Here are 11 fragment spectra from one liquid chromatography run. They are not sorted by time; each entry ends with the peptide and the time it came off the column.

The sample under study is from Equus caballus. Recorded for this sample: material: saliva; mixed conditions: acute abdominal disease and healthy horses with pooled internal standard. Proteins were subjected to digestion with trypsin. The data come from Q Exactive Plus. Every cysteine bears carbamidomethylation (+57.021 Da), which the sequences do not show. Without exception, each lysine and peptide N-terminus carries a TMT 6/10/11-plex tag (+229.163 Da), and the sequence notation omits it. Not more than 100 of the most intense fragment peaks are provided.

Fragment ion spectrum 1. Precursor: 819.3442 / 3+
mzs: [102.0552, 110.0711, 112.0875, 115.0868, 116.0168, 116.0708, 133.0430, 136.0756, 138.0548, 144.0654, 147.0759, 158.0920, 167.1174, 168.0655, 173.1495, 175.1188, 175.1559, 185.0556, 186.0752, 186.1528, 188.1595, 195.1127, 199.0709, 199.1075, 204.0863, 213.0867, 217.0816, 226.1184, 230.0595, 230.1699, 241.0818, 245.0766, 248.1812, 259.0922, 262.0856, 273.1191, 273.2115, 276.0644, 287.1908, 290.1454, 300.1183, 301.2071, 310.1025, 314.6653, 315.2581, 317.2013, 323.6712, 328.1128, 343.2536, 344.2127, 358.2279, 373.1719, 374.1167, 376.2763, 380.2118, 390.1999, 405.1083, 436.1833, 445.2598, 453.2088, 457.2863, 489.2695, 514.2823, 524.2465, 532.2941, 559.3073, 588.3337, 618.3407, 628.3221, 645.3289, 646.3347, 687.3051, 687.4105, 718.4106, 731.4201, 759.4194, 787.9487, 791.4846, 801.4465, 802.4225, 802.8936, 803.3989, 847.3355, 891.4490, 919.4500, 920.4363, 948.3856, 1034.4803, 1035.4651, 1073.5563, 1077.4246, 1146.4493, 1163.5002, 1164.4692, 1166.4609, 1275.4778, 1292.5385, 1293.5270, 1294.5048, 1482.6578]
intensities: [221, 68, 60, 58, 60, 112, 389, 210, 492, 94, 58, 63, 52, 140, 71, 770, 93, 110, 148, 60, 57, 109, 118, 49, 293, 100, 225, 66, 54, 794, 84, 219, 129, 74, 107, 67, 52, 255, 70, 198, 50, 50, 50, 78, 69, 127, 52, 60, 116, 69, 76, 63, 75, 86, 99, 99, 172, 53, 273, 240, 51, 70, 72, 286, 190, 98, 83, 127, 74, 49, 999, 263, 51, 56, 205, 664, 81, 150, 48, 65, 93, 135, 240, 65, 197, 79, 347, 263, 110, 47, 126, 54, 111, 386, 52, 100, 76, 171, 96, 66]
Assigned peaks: 175.12: y1, 290.15: y2, 453.21: y3, 524.25: y4, 687.31: y5, 847.34: y6, 948.39: y7, 1077.42: y8, 1164.47: y9, 317.20: b1, 445.26: b2, 532.29: b3, 646.33: b4, 759.42: b5, 919.45: b6, 1034.48: b7, 158.09: y1-NH3, 273.12: y2-NH3, 436.18: y3-NH3, 1146.45: y9-H2O, 1275.48: y10-H2O, 514.28: b3-H2O, 628.32: b4-H2O, 618.34: a4, 731.42: a5, 891.45: a6, 199.07: internal-ES-H2O, 217.08: internal-ES, 241.08: internal-EE-H2O, 245.08: internal-DE, 259.09: internal-EE, 262.09: internal-TC, 276.06: internal-CD, 374.12: internal-DEE, 405.11: internal-CDE, 102.06: imm. E, 112.09: imm. R-NH3, 133.04: imm. C(cam), 136.08: imm. Y, 230.17: cleaved tag
Candidate sequences:
- SQSNICDEESETCYAYDR (0.99)
tR = 63.2 min

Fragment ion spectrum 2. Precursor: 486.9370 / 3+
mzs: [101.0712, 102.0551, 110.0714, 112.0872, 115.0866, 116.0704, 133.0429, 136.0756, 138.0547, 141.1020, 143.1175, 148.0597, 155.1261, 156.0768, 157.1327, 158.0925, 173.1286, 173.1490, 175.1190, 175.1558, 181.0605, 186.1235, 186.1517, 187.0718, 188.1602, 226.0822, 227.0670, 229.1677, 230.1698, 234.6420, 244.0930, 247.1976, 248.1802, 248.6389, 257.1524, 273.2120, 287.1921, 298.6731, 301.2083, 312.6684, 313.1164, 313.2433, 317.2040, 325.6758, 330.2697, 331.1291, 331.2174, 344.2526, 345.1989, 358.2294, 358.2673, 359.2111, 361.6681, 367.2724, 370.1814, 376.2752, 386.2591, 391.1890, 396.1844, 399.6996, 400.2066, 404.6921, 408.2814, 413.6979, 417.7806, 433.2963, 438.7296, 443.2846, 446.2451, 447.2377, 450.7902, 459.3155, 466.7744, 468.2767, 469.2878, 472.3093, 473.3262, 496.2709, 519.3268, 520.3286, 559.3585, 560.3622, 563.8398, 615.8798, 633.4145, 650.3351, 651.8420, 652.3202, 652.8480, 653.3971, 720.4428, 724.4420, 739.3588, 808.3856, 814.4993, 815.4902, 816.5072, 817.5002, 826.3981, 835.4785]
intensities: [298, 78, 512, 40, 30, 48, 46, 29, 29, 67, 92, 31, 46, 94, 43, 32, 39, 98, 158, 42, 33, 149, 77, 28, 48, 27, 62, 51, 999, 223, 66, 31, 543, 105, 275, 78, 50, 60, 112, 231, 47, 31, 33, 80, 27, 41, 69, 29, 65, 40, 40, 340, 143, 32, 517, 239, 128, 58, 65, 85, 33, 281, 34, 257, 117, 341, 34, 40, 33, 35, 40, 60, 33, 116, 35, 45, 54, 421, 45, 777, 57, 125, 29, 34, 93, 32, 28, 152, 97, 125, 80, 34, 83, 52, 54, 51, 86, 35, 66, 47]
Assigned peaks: 376.28: y1, 433.30: y2, 520.33: y3, 633.41: y4, 720.44: y5, 835.48: y6, 359.21: b1, 496.27: b2, 248.64: b2²⁺, 312.67: b3²⁺, 739.36: b4, 370.18: b4²⁺, 413.70: b5²⁺, 358.27: y1-H2O, 361.67: b4-NH3²⁺, 404.69: b5-H2O²⁺, 331.22: a1, 468.28: a2, 244.09: internal-QD, 101.07: imm. Q, 102.06: imm. E, 110.07: imm. H, 230.17: cleaved tag
Candidate sequences:
- EHQDSISGK (0.99)
tR = 44.1 min

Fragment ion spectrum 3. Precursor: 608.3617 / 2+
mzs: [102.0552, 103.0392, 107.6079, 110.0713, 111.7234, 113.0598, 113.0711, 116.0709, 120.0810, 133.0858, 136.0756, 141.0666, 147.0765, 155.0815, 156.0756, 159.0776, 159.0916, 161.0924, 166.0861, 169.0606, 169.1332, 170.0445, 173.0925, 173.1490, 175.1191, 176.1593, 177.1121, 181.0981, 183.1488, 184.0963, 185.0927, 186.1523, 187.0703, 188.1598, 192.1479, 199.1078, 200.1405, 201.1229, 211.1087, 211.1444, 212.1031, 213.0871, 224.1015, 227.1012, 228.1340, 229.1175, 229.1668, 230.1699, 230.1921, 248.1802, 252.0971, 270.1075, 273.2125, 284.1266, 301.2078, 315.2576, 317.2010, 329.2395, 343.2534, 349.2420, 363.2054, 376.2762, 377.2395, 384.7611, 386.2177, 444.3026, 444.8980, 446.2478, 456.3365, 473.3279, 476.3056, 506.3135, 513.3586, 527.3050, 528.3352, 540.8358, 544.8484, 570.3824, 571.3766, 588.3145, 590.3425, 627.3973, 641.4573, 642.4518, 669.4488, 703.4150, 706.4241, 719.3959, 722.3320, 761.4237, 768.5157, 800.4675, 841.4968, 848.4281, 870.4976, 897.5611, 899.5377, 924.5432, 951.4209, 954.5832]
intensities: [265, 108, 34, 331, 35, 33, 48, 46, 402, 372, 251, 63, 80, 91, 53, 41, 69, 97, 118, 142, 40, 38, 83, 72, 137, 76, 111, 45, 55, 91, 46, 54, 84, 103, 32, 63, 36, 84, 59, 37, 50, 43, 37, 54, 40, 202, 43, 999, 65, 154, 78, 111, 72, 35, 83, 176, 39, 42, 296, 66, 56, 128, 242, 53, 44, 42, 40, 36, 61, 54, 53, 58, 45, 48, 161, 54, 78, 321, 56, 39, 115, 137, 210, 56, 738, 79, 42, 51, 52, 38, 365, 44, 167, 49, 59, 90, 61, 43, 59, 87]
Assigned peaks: 161.09: y2, 343.25: b1, 456.34: b2, 513.36: b3, 570.38: b4, 669.45: b5, 768.52: b6, 897.56: b7, 954.58: b8, 315.26: a1, 641.46: a5, 228.13: internal-LGG, 102.06: imm. E, 230.17: cleaved tag
Candidate sequences:
- ILGGVVEGTAA (0.99)
tR = 88.9 min

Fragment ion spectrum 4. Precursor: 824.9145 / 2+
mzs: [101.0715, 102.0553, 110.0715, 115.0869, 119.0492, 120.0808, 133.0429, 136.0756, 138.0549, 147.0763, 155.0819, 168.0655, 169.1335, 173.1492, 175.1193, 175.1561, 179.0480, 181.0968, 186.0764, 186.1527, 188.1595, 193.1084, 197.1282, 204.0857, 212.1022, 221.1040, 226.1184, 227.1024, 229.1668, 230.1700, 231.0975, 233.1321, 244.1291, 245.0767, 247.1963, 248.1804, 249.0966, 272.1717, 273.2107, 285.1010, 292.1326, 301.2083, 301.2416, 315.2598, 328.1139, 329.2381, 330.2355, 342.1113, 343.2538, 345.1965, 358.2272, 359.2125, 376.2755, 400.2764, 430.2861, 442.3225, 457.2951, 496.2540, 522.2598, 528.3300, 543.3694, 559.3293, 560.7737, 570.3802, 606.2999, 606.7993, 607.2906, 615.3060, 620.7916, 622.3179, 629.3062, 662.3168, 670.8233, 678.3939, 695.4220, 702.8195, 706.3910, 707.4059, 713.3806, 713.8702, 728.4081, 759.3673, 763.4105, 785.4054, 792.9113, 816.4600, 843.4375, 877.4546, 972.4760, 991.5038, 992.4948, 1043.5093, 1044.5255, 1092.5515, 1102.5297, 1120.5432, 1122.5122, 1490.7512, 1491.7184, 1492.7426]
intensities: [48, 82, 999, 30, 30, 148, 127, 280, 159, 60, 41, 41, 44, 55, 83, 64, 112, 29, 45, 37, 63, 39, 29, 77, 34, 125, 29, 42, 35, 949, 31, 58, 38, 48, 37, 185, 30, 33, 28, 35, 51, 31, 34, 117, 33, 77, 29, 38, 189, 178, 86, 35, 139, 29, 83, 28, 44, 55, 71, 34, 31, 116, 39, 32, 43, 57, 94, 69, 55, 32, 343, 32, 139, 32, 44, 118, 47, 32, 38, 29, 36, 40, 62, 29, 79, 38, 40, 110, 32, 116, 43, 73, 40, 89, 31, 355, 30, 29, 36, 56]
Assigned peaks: 343.25: b1, 430.29: b2, 559.33: b3, 706.39: b4, 763.41: b5, 877.45: b6, 991.50: b7, 1120.54: b8, 629.31: b9²⁺, 702.82: b10²⁺, 759.37: b11²⁺, 1102.53: b8-H2O, 620.79: b9-NH3²⁺, 315.26: a1, 1092.55: a8, 792.91: p-CH4SO²⁺, 102.06: imm. E, 110.07: imm. H, 120.08: imm. F, 230.17: cleaved tag
Candidate sequences:
- ISEFGNNEHM[Oxidation]IL (0.99)
tR = 81.8 min

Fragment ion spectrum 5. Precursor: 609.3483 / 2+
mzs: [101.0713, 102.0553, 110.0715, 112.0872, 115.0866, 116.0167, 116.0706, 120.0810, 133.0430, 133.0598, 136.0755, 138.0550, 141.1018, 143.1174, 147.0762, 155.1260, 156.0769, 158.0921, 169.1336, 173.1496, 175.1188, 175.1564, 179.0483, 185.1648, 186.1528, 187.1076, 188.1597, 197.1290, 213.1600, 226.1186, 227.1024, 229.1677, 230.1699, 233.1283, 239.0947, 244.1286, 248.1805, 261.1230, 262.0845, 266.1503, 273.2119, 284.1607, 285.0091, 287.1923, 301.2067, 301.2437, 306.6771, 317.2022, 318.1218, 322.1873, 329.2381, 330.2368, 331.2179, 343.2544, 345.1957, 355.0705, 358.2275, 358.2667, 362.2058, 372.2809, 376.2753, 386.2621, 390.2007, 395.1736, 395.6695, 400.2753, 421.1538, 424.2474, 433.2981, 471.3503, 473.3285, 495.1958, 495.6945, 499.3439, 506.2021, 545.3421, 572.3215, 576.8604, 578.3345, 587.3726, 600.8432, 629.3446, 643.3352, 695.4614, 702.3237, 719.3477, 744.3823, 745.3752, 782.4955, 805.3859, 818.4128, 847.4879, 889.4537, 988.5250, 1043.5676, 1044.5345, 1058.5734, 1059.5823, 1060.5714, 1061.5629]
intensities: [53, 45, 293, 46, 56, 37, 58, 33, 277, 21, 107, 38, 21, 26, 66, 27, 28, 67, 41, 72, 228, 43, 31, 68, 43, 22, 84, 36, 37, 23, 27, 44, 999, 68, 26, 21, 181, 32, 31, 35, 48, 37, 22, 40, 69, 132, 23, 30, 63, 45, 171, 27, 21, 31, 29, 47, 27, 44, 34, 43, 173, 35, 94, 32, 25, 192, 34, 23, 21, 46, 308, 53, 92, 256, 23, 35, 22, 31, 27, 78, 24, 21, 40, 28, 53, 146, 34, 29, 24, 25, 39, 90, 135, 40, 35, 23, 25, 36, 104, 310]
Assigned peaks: 175.12: y1, 719.35: y6, 818.41: y7, 889.45: y8, 329.24: b1, 400.28: b2, 499.34: b3, 695.46: b5, 782.50: b6, 1043.57: b8, 158.09: y1-NH3, 318.12: y2-NH3, 506.20: y4-NH3, 702.32: y6-NH3, 301.24: a1, 372.28: a2, 471.35: a3, 266.15: internal-PVS-H2O, 284.16: internal-PVS, 112.09: imm. R-NH3, 133.04: imm. C(cam), 230.17: cleaved tag
Candidate sequences:
- VAVPVSTCR (0.99)
tR = 58.8 min

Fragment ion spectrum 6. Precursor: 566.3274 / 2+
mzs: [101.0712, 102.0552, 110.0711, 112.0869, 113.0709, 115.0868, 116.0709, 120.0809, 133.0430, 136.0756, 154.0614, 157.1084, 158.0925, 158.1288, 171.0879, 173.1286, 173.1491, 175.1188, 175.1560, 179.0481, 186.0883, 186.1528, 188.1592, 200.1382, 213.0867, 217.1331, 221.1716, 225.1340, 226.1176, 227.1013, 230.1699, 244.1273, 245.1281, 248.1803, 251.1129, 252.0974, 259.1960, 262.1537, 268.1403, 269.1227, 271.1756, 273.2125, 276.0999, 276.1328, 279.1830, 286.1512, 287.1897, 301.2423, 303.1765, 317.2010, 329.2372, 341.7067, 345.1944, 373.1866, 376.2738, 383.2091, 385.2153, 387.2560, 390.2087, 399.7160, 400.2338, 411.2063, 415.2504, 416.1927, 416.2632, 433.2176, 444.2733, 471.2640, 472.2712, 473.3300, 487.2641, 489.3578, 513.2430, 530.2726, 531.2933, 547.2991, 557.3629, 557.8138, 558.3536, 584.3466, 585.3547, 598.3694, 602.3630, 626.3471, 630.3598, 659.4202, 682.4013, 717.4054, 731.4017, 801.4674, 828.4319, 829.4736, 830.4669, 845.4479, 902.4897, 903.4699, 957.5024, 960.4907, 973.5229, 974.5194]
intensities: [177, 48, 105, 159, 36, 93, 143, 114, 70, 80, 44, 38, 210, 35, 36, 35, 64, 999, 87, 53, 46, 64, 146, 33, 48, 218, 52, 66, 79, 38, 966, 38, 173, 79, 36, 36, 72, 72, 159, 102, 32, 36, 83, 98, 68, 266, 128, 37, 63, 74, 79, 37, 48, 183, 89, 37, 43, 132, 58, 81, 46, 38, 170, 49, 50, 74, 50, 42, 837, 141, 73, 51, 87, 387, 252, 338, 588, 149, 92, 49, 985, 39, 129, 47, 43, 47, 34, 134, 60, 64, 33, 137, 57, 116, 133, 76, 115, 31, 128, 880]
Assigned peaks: 175.12: y1, 303.18: y2, 547.30: y4, 717.41: y6, 287.19: b1, 415.25: b2, 472.27: b3, 585.35: b4, 682.40: b5, 829.47: b6, 157.11: y1-H2O, 158.09: y1-NH3, 286.15: y2-NH3, 433.22: y3-NH3, 530.27: y4-NH3, 828.43: y7-NH3, 259.20: a1, 387.26: a2, 444.27: a3, 557.36: a4, 557.81: p-NH3²⁺, 373.19: internal-PFQ, 101.07: imm. Q, 112.09: imm. R-NH3, 120.08: imm. F, 230.17: cleaved tag
Candidate sequences:
- GQGIPFQR (0.99)
tR = 61.9 min

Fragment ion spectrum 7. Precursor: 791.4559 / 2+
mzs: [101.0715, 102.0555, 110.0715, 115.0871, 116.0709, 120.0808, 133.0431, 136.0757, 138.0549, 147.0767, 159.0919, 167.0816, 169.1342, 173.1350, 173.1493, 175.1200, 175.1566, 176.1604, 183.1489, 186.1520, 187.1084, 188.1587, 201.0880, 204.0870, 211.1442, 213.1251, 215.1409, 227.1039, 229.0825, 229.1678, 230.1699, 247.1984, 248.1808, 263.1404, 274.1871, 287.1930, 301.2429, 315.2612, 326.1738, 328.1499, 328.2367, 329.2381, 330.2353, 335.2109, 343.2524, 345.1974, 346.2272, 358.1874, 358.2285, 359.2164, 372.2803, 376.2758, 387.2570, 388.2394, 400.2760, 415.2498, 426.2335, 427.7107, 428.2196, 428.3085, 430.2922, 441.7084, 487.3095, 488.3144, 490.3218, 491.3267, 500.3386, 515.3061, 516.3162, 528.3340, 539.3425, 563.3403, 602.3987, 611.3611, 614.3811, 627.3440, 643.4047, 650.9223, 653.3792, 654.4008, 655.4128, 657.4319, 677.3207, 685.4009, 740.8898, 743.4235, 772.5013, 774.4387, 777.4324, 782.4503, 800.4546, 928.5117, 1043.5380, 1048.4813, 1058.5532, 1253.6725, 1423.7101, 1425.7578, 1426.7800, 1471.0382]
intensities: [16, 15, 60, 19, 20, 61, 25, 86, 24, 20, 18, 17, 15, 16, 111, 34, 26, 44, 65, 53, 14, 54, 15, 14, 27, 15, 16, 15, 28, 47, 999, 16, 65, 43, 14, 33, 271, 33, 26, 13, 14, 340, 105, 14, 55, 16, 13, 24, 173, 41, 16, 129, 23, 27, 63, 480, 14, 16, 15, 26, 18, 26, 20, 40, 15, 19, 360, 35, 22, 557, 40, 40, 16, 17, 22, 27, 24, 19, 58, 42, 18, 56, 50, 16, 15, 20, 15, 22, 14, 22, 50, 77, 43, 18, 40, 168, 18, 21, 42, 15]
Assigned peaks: 376.28: y1, 539.34: y2, 653.38: y3, 800.45: y4, 928.51: y6, 1043.54: y7, 1253.67: y9, 627.34: y9²⁺, 329.24: b1, 654.40: b4, 782.45: b6, 301.24: a1, 326.17: internal-PID, 120.08: imm. F, 136.08: imm. Y, 230.17: cleaved tag
Candidate sequences:
- VPIDGAFNYK (0.99)
tR = 84.8 min

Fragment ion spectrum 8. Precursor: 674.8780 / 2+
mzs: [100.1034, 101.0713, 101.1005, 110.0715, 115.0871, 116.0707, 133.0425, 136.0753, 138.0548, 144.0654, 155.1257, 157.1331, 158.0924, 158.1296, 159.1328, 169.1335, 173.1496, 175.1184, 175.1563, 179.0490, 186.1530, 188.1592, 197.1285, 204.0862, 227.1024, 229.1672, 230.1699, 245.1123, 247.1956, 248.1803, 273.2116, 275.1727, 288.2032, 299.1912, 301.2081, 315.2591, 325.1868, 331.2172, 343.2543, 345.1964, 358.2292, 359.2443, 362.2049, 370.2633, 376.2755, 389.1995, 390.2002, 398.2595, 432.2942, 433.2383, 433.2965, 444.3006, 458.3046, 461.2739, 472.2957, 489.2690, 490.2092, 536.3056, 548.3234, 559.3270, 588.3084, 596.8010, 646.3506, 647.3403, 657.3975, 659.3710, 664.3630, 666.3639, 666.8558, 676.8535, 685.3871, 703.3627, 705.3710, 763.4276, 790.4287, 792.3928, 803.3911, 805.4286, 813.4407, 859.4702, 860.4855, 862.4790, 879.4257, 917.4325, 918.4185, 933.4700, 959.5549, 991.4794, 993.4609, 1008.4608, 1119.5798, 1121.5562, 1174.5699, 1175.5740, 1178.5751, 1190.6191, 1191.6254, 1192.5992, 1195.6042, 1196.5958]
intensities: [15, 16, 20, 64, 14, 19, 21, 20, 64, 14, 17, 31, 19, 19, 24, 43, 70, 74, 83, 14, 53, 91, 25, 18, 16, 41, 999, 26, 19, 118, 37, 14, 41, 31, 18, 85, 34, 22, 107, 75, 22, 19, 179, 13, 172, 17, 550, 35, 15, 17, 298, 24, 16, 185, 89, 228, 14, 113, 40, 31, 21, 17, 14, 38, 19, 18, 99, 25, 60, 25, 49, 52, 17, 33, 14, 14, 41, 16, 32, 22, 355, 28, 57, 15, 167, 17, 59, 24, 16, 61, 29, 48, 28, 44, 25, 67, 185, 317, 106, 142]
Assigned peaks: 376.28: y1, 536.31: y2, 664.36: y3, 763.43: y4, 860.49: y5, 959.55: y6, 390.20: b1, 489.27: b2, 685.39: b4, 813.44: b5, 359.24: y1-NH3, 646.35: y3-H2O, 647.34: y3-NH3, 362.20: a1, 461.27: a2, 657.40: a4, 666.36: p-NH3²⁺, 325.19: internal-PVQ, 101.07: imm. Q, 133.04: imm. C(cam), 230.17: cleaved tag
Candidate sequences:
- CVPVQCK (0.99)
tR = 55.8 min

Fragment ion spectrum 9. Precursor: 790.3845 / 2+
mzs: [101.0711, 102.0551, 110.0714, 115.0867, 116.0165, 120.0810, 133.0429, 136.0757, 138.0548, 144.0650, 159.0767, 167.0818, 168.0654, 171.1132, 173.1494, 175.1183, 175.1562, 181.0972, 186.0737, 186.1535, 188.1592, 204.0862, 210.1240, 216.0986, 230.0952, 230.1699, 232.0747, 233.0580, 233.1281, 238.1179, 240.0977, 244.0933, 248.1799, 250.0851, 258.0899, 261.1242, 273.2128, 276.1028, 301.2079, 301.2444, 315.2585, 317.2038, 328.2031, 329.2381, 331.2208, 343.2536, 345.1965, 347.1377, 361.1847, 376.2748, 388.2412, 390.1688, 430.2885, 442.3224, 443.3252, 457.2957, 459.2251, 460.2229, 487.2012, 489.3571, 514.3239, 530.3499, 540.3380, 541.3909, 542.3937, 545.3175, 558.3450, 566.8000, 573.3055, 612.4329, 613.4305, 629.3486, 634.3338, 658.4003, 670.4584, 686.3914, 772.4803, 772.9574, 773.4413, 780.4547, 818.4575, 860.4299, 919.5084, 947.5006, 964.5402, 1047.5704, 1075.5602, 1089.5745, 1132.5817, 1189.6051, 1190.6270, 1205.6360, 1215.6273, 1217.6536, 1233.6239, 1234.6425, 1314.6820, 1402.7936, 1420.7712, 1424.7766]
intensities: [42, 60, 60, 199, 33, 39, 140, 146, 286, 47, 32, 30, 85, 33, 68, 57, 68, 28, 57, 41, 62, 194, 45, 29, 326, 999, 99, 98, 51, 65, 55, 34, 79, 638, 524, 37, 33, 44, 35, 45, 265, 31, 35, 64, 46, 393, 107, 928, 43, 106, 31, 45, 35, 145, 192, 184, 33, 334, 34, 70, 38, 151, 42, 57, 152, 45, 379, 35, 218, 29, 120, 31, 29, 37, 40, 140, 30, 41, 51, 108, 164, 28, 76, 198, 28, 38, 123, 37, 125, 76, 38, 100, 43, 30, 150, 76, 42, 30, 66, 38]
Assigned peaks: 250.09: y2, 347.14: y3, 343.25: b1, 457.30: b2, 558.35: b3, 818.46: b5, 947.50: b6, 1075.56: b7, 1132.58: b8, 1233.62: b9, 232.07: y2-H2O, 487.20: y5-H2O, 540.34: b3-H2O, 1215.63: b9-H2O, 315.26: a1, 530.35: a3, 919.51: a6, 1047.57: a7, 1205.64: a9, 101.07: imm. Q, 102.06: imm. E, 133.04: imm. C(cam), 136.08: imm. Y, 230.17: cleaved tag
Candidate sequences:
- INTPYEQGTPCA (0.99)
tR = 71.9 min

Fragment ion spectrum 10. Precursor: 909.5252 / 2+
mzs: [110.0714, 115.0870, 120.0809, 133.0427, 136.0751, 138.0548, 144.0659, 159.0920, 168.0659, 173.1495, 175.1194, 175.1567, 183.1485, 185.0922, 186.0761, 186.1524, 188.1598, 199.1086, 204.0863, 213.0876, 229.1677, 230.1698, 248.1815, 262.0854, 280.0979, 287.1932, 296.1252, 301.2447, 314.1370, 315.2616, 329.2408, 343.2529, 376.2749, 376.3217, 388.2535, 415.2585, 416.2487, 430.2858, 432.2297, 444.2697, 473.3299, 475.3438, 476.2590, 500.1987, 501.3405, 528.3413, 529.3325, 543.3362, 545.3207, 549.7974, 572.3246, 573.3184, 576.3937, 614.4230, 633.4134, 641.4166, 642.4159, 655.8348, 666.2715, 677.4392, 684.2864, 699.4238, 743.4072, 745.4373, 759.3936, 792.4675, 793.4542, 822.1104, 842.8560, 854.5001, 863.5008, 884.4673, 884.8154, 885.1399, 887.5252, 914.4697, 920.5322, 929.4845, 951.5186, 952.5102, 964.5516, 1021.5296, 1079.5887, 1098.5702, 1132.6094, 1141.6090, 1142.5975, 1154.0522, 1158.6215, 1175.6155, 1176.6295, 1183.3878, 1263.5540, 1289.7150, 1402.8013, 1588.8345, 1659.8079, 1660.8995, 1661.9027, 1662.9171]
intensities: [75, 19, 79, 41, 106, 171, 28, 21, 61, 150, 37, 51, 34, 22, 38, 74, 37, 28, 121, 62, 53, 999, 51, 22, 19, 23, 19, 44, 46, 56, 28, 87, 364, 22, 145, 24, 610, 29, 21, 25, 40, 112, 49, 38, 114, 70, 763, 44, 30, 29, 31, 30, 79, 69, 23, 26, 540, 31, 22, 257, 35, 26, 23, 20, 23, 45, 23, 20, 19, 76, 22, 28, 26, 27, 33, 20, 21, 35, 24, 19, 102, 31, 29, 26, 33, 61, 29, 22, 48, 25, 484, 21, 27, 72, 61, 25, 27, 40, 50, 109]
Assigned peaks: 376.27: y1, 475.34: y2, 576.39: y3, 677.44: y4, 792.47: y5, 863.50: y6, 964.55: y7, 1079.59: y8, 1176.63: y9, 1289.72: y10, 1402.80: y11, 416.25: b1, 529.33: b2, 642.42: b3, 854.50: b5, 1141.61: b8, 1158.62: y9-H2O, 388.25: a1, 501.34: a2, 614.42: a3, 185.09: internal-PD-CO, 213.09: internal-PD, 296.13: internal-PDT-H2O, 314.14: internal-PDT, 500.20: internal-PDTAD, 159.09: imm. W, 230.17: cleaved tag
Candidate sequences:
- WLIPDTADTTVK (0.99)
tR = 92.8 min

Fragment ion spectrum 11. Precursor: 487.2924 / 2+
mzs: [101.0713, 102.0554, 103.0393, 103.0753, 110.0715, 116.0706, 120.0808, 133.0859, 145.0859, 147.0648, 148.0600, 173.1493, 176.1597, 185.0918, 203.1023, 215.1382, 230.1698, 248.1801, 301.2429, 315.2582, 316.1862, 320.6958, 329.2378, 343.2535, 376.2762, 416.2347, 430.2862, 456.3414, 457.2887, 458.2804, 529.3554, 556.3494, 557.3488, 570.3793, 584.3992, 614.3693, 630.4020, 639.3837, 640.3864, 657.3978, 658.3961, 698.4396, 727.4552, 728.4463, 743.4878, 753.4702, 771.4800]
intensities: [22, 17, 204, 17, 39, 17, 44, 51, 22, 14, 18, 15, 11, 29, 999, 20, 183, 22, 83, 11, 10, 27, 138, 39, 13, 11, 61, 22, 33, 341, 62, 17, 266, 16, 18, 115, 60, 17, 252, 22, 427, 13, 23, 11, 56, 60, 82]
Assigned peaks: 203.10: y2, 316.19: y3, 329.24: b1, 458.28: b2, 557.35: b3, 658.40: b4, 771.48: b5, 185.09: y2-H2O, 640.39: b4-H2O, 753.47: b5-H2O, 301.24: a1, 430.29: a2, 529.36: a3, 630.40: a4, 743.49: a5, 215.14: internal-TL, 102.06: imm. E, 230.17: cleaved tag
Candidate sequences:
- VEVTLPS (0.95)
tR = 82.6 min